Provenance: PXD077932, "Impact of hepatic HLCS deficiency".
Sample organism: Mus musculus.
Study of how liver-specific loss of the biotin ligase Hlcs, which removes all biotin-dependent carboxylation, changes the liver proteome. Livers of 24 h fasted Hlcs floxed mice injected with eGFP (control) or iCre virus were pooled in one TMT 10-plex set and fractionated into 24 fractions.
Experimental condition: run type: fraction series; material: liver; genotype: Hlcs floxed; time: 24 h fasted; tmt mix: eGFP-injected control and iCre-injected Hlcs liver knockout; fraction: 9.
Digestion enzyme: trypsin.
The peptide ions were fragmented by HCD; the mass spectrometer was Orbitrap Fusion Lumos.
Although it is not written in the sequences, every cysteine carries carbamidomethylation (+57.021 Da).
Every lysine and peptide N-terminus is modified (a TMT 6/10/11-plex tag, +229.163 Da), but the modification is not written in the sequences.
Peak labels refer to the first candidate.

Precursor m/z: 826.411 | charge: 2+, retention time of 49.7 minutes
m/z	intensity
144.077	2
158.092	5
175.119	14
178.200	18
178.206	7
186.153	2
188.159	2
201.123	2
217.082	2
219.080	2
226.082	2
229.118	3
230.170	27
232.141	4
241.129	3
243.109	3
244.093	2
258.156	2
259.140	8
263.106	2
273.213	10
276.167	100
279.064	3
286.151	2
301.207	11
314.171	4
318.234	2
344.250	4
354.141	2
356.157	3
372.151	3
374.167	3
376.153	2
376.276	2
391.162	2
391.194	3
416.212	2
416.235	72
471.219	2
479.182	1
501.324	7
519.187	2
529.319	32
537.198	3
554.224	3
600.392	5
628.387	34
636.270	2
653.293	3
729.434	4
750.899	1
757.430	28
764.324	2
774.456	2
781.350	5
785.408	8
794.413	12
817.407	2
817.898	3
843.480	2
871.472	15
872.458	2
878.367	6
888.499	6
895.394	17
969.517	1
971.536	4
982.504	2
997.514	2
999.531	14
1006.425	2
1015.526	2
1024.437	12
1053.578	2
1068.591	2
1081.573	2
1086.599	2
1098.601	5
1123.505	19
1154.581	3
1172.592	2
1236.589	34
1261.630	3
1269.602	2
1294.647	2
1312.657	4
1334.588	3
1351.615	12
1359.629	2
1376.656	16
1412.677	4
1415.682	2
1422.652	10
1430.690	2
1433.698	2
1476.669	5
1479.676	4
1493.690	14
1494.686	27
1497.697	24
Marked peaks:
175.119 → y1
276.167 → y2
391.194 → y3
554.224 → y4
653.293 → y5
781.350 → y6
895.394 → y7
1024.437 → y8
1123.505 → y9
1236.589 → y10
1351.615 → y11
301.207 → b1
416.235 → b2
529.319 → b3
628.387 → b4
757.430 → b5
871.472 → b6
999.531 → b7
1098.601 → b8
1261.630 → b9
1376.656 → b10
158.092 → y1-NH3
258.156 → y2-H2O
259.140 → y2-NH3
374.167 → y3-NH3
537.198 → y4-NH3
636.270 → y5-NH3
764.324 → y6-NH3
878.367 → y7-NH3
1006.425 → y8-H2O
1334.588 → y11-NH3
982.504 → b7-NH3
1081.573 → b8-NH3
1359.629 → b10-NH3
273.213 → a1
501.324 → a3
600.392 → a4
729.434 → a5
843.480 → a6
971.536 → a7
817.407 → parent-H2O^2+
817.898 → parent-NH3^2+
201.123 → int DI-CO
217.082 → int DT
226.082 → int EN-H2O
229.118 → int DI
243.109 → int NQ
244.093 → int EN
263.106 → int VM[Dioxidation]
279.064 → int M[Dioxidation]D
354.141 → int ENQ-H2O
372.151 → int ENQ
391.162 → int QVM[Dioxidation]
471.219 → int VENQ
479.182 → int VM[Dioxidation]DT
230.170 → cleaved tag
Likeliest peptide: ADIVENQVM[Dioxidation]DTR (prob. 90%)
Modified residues: dioxidation on M9; Elemental formula: C64[13C]4H115N18[15N]O26S; Calculated monoisotopic mass: 1650.8086 Da; Intensity explained: 73%; Species: Mus musculus; Precursor neutral mass: 1650.807 Da